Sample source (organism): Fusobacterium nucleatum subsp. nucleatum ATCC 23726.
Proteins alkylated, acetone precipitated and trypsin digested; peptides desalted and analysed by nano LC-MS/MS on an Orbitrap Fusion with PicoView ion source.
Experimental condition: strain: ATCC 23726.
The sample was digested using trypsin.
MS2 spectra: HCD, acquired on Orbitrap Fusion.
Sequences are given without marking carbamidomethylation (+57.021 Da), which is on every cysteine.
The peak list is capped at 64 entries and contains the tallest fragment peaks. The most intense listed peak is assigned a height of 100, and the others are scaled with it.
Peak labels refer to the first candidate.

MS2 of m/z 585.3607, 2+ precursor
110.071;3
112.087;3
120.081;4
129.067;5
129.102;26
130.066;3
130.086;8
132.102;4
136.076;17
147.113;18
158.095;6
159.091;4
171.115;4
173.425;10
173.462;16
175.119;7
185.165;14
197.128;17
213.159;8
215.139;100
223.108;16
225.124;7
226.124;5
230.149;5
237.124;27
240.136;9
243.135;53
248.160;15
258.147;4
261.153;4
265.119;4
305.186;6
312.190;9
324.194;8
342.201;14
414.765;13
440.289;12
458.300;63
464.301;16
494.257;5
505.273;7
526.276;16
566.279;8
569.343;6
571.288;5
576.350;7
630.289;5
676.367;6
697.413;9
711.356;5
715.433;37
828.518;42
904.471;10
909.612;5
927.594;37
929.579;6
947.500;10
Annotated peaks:
129.102 → y1-H2O
130.086 → y1-NH3
147.113 → y1
185.165 → internal-IV-CO
213.159 → internal-IV
215.139 → a2
225.124 → b2-H2O
230.149 → y2-H2O
240.136 → internal-EK-H2O
243.135 → b2
248.160 → y2
258.147 → internal-EK
312.190 → internal-PLT
324.194 → b3-H2O
342.201 → b3
414.765 → y7++
440.289 → y4-H2O
458.300 → y4
464.301 → y8++
576.350 → precursor-H2O++
697.413 → y6-H2O
715.433 → y6
828.518 → y7
927.594 → y8
Potential peptides:
1) EIVLEKPLTK	confident
Modified residues: none
Precursor mass error: +0.1 ppm
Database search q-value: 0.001
Order not shown by the fragments: E1-I2, E5-K6, P7-L8